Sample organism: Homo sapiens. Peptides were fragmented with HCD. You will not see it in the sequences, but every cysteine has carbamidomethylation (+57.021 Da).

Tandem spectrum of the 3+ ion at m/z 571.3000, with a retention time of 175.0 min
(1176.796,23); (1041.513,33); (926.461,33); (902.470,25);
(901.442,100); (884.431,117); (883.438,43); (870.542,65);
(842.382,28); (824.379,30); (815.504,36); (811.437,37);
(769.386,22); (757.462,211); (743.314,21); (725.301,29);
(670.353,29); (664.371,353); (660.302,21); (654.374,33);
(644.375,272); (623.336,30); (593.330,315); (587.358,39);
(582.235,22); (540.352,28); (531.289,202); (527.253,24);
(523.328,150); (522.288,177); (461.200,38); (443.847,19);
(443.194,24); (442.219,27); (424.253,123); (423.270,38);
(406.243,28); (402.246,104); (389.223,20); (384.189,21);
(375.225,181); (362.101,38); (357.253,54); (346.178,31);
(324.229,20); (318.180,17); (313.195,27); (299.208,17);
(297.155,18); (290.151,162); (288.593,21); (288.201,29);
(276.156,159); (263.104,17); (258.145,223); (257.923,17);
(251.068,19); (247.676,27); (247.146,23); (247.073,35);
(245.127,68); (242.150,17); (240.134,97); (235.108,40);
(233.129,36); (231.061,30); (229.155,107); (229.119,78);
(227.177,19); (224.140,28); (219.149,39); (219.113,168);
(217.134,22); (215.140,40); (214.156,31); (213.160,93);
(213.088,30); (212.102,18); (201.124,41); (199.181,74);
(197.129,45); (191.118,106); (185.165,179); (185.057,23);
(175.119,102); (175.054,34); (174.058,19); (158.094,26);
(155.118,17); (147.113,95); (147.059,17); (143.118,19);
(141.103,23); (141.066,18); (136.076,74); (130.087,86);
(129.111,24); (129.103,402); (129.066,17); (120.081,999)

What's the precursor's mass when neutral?
1710.878 Da, calculated as (m/z − 1.00728) × 3.

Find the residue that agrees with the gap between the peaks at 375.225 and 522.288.
The interval measures 147.063 and matches phenylalanine (F), residue mass 147.068.

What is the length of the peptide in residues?
15 residues in total.

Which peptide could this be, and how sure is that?
QLKAVMDDFAAFVEK (confidence 0.99)

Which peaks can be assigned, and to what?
{"y1": 147.113, "y2": 276.156, "y3": 375.225, "y4": 522.288, "y5": 593.330, "y6": 664.371, "y7": 811.437, "y8": 926.461, "b2": 242.150, "b5": 540.352, "b8": 901.442, "y1-H2O": 129.103, "y1-NH3": 130.087, "y2-H2O": 258.145, "b2-H2O": 224.140, "b4-H2O": 423.270, "b4-NH3": 424.253, "b5-NH3": 523.328, "b7-NH3": 769.386, "b8-H2O": 883.438, "b8-H2O++": 442.219, "a2": 214.156, "FA-CO internal": 191.118, "VE-CO internal": 201.124, "FA internal": 219.113, "FV-CO internal": 219.149, "VE internal": 229.119, "DD internal": 231.061, "DF-CO internal": 235.108, "MD internal": 247.073, "FV internal": 247.146, "DF internal": 263.104, "FAA internal": 290.151, "KAV internal": 299.208, "AFV internal": 318.180, "MDD internal": 362.101, "imm(F)": 120.081}

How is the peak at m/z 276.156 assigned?
m/z 276.156 is assigned as y2, that is, the last 2 residues (EK), charge 1+.

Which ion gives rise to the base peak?
m/z 120.081 is identified as imm(F), representing the immonium ion of phenylalanine.